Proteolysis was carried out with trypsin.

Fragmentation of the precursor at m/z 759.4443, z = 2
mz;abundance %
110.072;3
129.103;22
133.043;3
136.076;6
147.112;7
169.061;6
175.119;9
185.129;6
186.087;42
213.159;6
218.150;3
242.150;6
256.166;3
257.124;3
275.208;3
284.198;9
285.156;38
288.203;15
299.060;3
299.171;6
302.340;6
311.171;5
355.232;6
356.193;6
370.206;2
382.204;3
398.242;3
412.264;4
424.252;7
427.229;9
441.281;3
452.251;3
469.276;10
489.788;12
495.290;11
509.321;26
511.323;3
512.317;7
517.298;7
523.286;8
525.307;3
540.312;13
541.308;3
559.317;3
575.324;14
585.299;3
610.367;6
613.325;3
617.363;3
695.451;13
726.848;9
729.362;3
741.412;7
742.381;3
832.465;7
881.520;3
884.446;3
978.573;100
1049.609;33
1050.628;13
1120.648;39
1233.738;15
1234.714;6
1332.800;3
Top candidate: no confident match